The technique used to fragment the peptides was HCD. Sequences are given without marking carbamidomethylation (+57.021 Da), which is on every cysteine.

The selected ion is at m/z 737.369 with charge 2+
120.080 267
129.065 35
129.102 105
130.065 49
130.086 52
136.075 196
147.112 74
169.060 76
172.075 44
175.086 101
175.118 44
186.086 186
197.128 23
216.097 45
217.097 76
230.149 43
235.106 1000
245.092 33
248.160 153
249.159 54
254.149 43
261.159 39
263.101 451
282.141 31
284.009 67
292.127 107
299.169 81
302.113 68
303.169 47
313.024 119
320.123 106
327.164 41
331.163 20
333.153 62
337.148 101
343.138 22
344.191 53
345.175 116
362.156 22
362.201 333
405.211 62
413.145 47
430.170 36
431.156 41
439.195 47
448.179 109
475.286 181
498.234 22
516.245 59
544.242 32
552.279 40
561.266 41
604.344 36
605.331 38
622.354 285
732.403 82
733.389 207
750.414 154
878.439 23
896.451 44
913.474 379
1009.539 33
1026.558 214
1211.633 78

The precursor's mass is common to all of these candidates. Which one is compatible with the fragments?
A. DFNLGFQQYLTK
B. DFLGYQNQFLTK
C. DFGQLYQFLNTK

C.

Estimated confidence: confident
Fragment matches:
147.112,y1
248.160,y2
362.201,y3
475.286,y4
622.354,y5
750.414,y6
913.474,y7
1026.558,y8
1211.633,y10
263.101,b2
320.123,b3
448.179,b4
561.266,b5
129.102,y1-H2O
130.086,y1-NH3
230.149,y2-H2O
344.191,y3-H2O
345.175,y3-NH3
604.344,y5-H2O
605.331,y5-NH3
732.403,y6-H2O
733.389,y6-NH3
896.451,y7-NH3
1009.539,y8-NH3
245.092,b2-H2O
302.113,b3-H2O
430.170,b4-H2O
431.156,b4-NH3
544.242,b5-NH3
235.106,a2
292.127,a3
186.086,internal GQ
216.097,internal NT
261.159,internal FL
299.169,internal GQL
333.153,internal FGQ
405.211,internal QLY
439.195,internal YQF
552.279,internal LYQF
120.080,Imm-F
136.075,Imm-Y